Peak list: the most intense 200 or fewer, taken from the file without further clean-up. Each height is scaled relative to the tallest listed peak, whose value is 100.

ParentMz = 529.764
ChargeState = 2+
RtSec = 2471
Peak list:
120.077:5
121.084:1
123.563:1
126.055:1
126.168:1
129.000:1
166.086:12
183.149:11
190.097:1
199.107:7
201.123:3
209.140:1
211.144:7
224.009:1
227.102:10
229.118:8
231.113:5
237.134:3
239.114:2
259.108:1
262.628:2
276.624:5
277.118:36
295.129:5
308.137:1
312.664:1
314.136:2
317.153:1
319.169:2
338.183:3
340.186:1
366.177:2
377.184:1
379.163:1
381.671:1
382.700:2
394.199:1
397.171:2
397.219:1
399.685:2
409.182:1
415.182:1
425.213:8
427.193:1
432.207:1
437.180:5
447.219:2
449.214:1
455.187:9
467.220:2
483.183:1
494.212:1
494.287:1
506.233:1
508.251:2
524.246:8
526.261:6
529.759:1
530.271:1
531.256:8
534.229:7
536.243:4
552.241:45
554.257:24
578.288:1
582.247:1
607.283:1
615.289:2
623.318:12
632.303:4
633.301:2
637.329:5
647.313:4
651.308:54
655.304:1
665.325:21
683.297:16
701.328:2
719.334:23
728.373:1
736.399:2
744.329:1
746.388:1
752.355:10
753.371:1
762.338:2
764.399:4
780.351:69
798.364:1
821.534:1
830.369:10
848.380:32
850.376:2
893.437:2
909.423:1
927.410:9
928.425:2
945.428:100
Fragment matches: 166.086 y1, 295.129 y2, 394.199 y3, 632.303 y5, 719.334 y6, 848.380 y7, 945.428 y8, 211.144 b2, 340.186 b3, 665.325 b6, 764.399 b7, 382.700 b7^2+, 893.437 b8, 447.219 b8^2+, 277.118 y2-18, 701.328 y6-18, 830.369 y7-18, 647.313 b6-18, 746.388 b7-18, 183.149 a2, 637.329 a6, 736.399 a7, 529.759 p^2+, 199.107 internal PE-28, 201.123 internal VE-28, 209.140 internal HV-28, 227.102 internal PE, 229.118 internal VE, 237.134 internal HV, 239.114 internal TH, 314.136 internal PES, 338.183 internal THV, 366.177 internal HVE, 415.182 internal PEST, 425.213 internal STHV, 455.187 internal ESTH, 552.241 internal PESTH, 651.308 internal PESTHV, 633.301 y5 M+1
Call: LPESTHVEF (near certain)
Modifications: none
Chemical formula: C48H71N11O16
Theoretical neutral mass: 1057.5080 Da
Source protein: Schlafen family member 5 (SLFN5, Q08AF3)
Location: 189-197
Protein's organism: Homo sapiens
Precursor neutral mass: 1057.513 Da
Residues whose order the peaks leave open: T5-H6

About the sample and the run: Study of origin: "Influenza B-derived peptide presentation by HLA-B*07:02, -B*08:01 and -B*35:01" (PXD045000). The sample was taken from Homo sapiens. Recorded for this sample: strain: C1R.B*35:01; material: B-lymphoblastoid cells; genotype: transfected with HLA-B*35:01; treatment: uninfected; extract: HLA class I peptides immunopurified with W6/32 antibody; fraction: pool 7. Measurement was carried out with no protease digestion. Analysis was carried out on Q Exactive.